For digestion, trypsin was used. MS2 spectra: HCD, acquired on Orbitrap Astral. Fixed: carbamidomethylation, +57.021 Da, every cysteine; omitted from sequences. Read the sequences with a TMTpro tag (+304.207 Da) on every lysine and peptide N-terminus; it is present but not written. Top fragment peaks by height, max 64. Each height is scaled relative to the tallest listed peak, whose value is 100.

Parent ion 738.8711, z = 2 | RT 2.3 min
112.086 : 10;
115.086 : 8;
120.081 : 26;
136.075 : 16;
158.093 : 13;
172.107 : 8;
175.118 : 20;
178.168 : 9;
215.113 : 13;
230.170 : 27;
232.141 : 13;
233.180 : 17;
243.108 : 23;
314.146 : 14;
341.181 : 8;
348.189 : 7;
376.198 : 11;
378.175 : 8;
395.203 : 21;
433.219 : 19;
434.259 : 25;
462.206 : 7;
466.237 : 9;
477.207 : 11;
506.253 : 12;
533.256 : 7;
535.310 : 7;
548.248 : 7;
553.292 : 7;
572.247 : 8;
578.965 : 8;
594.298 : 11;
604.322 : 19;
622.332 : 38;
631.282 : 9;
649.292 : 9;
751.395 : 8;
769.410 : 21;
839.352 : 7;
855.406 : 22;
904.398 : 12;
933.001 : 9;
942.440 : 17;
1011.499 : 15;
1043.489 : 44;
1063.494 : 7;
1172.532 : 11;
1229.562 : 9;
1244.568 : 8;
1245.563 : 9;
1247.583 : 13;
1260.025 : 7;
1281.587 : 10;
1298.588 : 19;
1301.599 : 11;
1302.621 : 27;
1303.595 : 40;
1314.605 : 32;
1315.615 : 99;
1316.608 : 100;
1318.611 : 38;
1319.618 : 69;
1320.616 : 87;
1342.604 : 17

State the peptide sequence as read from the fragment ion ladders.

The precursor m/z of 738.8711 at charge 2+ translates to a neutral mass of 1475.728 Da.

From the C-terminus, the y series, with water plus one proton (19.018) as its origin:
y1 175.118: +156.100 = R
y2 232.141: +57.023 = G
y3 395.203: +163.062 = Y
y4 466.237: +71.034 = A
y5 594.298: +128.061 = Q
y7 855.406: +261.108 = perhaps F + N (order unknown)
y8 942.440: +87.034 = S
y9 1043.489: +101.049 = T
From the last y ion up to MH+: 433.25 = E with the terminal +304.21

b fragments, read from the N-terminus, starting with one proton (1.007):
b1 434.259: +433.252 = E with the terminal +304.21
b2 535.310: +101.051 = T
b3 622.332: +87.022 = S
b4 769.410: +147.078 = F
b6 1011.499: +242.089 = perhaps N + Q (order unknown)
b? 1302.621: +291.122 = perhaps Q + Y (order unknown)
Beyond the last b ion, up to the whole peptide (MH+, less water): 156.10 = R

From b 769.410, y 594.298 and the neutral mass: 114.03 = N

The matching sequence is ETSFNQAYGR, which has a calculated mass of 1475.733 Da.

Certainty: 99%
Peak labels: 112.086 immonium R-NH3, 120.081 immonium F, 136.075 immonium Y, 158.093 y1-NH3, 175.118 y1, 215.113 y2-NH3, 232.141 y2, 314.146 int(NQA), 378.175 y3-NH3, 395.203 y3, 434.259 b1, 466.237 y4, 477.207 int(SFNQ), 535.310 b2, 594.298 y5, 604.322 b3-H2O, 622.332 b3, 751.395 b4-H2O, 769.410 b4, 855.406 y7, 942.440 y8, 1011.499 b6, 1043.489 y9, 1302.621 b9